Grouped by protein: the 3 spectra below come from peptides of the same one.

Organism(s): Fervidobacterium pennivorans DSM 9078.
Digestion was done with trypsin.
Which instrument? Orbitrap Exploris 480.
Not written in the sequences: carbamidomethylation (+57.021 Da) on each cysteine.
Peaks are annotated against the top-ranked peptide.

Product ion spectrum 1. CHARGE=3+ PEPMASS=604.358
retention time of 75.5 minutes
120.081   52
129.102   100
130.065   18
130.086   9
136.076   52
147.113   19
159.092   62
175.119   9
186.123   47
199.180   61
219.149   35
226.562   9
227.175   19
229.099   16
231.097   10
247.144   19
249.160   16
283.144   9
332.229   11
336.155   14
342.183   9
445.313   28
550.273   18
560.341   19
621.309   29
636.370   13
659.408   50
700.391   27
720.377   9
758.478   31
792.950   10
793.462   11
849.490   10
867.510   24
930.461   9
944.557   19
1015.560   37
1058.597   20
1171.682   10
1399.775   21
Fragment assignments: y1-H2O at 129.102, y1-NH3 at 130.086, y1 at 147.113, immonium W at 159.092, int GK at 186.123, a2 at 199.180, b2 at 227.175, int PM at 229.099, y3 at 332.229, int PMI at 342.183, y4 at 445.313, y5 at 560.341, y6 at 659.408, y12^2 at 700.391, y7 at 758.478, y14^2 at 792.950, y15^2 at 849.490, b8 at 867.510, y8 at 944.557, y9 at 1058.597, y10 at 1171.682, y12 at 1399.775
Leading candidate: ILGKPMINWVVDLGKK
P(correct): 0.99
Other candidates: none close

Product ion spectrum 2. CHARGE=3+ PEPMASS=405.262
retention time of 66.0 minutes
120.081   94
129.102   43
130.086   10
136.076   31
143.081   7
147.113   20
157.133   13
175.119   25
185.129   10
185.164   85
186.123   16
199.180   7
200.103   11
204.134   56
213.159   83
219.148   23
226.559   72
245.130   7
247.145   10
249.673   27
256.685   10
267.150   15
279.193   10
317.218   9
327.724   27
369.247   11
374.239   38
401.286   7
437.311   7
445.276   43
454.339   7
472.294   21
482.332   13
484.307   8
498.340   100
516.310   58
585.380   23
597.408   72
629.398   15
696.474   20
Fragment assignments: y1-H2O at 129.102, y1-NH3 at 130.086, y1 at 147.113, y2-H2O at 186.123, int AAG at 200.103, y2 at 204.134, y3 at 317.218, int ILAA at 369.247, y4 at 374.239, y5 at 445.276, int KVLI at 454.339, b4 at 472.294, y6 at 516.310, b5 at 585.380, y7 at 629.398
Leading candidate: MKVLILAAGLGK
P(correct): 0.99
Other candidates: none close

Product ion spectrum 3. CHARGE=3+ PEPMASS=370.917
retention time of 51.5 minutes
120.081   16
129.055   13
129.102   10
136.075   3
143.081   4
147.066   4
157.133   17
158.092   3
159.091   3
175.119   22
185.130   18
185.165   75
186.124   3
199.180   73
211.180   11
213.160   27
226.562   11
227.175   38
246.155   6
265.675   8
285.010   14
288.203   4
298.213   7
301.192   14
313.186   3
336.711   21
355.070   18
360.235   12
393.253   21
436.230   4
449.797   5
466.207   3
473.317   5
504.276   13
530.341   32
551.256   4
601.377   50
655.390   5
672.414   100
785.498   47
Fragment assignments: int AA at 143.081, int LA-CO at 157.133, y1-NH3 at 158.092, y1 at 175.119, int LA at 185.130, a2 at 185.165, int GK at 186.124, int LI-CO at 199.180, b2 at 213.160, int LI at 227.175, y5^2 at 265.675, int ILA at 298.213, y6^2 at 301.192, int LAAG at 313.186, y7^2 at 336.711, y3 at 360.235, y8^2 at 393.253, y9^2 at 449.797, y4 at 473.317, y5 at 530.341, y6 at 601.377, y7-NH3 at 655.390, y7 at 672.414, y8 at 785.498
Leading candidate: VLILAAGLGKR
P(correct): 0.99
Other candidates: none close

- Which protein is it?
  Bifunctional protein GlmU (glmU, H9UBV2).

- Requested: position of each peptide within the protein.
  MKVLILAAGLGK (1-12), VLILAAGLGKR (3-13), ILGKPMINWVVDLGKK (25-40).

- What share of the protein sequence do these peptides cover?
  6% of the sequence (29 out of 452 residues).